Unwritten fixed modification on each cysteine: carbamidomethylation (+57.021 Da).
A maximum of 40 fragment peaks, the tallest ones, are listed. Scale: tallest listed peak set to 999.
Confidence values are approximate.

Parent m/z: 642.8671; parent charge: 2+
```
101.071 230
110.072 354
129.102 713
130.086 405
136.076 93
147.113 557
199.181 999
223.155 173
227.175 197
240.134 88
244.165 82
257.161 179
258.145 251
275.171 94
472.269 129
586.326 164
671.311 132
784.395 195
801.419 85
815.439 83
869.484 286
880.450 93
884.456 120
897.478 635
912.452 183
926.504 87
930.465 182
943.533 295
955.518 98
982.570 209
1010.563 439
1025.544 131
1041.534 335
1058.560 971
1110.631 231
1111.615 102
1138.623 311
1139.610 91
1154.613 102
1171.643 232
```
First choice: IIDNVRGELQK
P(correct): 0.99
Mods: none
Elemental formula: C55H97N17O18
Calculated mass: 1283.7197 Da
Bond coverage: 6 of 10
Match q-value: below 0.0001
Peak annotations:
147.113  y1
275.171  y2
943.533  y8
472.269  y8^2
1058.560  y9
1171.643  y10
586.326  y10^2
227.175  b2
897.478  b8
1010.563  b9
1138.623  b10
129.102  y1-H2O
130.086  y1-NH3
257.161  y2-H2O
258.145  y2-NH3
926.504  y8-NH3
1041.534  y9-NH3
1154.613  y10-NH3
880.450  b8-NH3
199.181  a2
869.484  a8
982.570  a9
1110.631  a10
101.071  imm Q

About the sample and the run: The sample derives from Mus musculus. The sample: fraction: SAX fraction pH 11. Digest: trypsin. The fragmentation method was HCD.